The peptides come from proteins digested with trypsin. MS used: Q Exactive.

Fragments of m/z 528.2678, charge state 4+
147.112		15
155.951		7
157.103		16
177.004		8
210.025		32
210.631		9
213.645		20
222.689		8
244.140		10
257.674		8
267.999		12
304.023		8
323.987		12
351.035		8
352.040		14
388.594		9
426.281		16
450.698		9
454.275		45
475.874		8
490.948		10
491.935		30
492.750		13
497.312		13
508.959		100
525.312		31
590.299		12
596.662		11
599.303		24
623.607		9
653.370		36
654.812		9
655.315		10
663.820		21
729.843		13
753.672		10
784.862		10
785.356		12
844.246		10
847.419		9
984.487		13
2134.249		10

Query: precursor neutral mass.
The m/z less the proton mass (1.00728), all multiplied by 4, is 2109.042 Da.

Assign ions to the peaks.
454.275  b4
653.370  b6
525.312  b5
599.303  y11²⁺
663.820  y12²⁺
426.281  a4
147.112  y1
984.487  y8
492.750  y8²⁺
590.299  y11-H2O²⁺
785.356  y14-NH3²⁺+i
655.315  b18³⁺
784.862  y14-NH3²⁺
244.140  b2
654.812  y12-H2O²⁺
847.419  y7

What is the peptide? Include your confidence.
RSPIAQMEGGVHSLHSFEK (0.99)

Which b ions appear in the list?
b2, b4, b5, b6 and b18.

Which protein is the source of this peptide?
Inosine-5'-monophosphate dehydrogenase (C3747_390g14, A0A2V2V384, Trypanosoma cruzi), residues 487 to 505; it is shared, with other genes numbering 7.

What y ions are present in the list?
y1, y7, y8, y11 and y12.